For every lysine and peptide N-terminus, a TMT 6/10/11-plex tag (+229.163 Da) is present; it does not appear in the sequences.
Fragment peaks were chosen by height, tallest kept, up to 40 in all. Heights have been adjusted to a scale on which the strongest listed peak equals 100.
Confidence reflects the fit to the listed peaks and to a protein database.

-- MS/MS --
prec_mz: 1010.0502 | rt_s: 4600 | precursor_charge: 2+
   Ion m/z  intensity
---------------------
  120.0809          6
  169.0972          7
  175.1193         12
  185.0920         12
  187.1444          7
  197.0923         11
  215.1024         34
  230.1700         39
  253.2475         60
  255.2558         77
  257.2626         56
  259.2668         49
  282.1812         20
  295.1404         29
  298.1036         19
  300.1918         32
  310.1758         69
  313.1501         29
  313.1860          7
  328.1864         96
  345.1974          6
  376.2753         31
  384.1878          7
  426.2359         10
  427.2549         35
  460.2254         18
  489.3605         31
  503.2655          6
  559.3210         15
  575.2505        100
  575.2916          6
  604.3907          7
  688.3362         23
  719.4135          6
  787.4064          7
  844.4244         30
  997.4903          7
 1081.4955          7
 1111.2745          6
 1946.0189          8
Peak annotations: 376.2753 -> y1+, 489.3605 -> y2+, 604.3907 -> y3+, 719.4135 -> y4+, 345.1974 -> b1+, 460.2254 -> b2+, 575.2505 -> b3+, 688.3362 -> b4+, 787.4064 -> b5+, 844.4244 -> b6+, 328.1864 -> int DIV, 230.1700 -> cleaved tag
Best hit: DDDIVGILETDDIK 0.99
Calculated monoisotopic mass: 2018.0825 Da | Precursor error: +1.7 ppm | Explained intensity: 38% | Backbone bonds with an ion: 10 of 13 | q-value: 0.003 | From protein: 20 kDa chaperonin, chloroplastic (KIW84_013778, A0A9D5GY82) | Species: Pisum sativum | Measured neutral mass: 2018.086 Da

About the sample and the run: The sample analysed here came from Lathyrus oleraceus subsp. oleraceus. The sample: material: seed protein isolate. Protease used: trypsin. The spectra were recorded on Q Exactive.